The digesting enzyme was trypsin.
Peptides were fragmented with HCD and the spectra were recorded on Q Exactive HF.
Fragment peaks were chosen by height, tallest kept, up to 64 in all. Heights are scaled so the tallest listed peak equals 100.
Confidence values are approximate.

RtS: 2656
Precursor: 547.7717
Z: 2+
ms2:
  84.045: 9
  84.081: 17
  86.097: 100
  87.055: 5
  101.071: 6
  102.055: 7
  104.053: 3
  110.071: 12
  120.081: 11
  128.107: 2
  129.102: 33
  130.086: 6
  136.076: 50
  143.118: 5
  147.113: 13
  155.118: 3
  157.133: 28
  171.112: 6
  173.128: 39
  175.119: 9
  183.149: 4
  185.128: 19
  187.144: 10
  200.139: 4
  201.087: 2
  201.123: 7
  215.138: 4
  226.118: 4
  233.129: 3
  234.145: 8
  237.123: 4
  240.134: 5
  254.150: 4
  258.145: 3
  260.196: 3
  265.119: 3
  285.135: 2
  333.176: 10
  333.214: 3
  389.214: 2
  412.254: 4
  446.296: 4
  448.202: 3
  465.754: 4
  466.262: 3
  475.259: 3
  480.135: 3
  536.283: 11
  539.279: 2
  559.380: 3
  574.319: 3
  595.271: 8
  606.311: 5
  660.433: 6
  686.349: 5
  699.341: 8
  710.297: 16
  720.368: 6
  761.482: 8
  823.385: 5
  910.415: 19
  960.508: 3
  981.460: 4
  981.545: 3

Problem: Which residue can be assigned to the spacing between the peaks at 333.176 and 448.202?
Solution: Here the gap is 115.026, a match for aspartate (D) with its residue mass of 115.027.

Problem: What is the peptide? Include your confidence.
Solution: LASIDFDGEK
Reliability: 99%
Could also be: none

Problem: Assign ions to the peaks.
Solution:
147.113 → y_1
333.176 → y_3
448.202 → y_4
595.271 → y_5
710.297 → y_6
823.385 → y_7
910.415 → y_8
981.460 → y_9
185.128 → b_2
129.102 → y_1-H2O
130.086 → y_1-NH3
258.145 → y_2-H2O
254.150 → b_3-H2O
157.133 → a_2
173.128 → internal SI-CO
201.123 → internal SI
84.045 → immonium E-H2O
84.081 → immonium K-NH3
86.097 → immonium L/I
102.055 → immonium E
120.081 → immonium F
Looks chimeric with: LGYTTIIVSK, 2+, precursor 547.83. Ions: b_2 171.112, y_2 234.145, y_3 333.214, y_4 446.296, y_5 559.380, y_6 660.433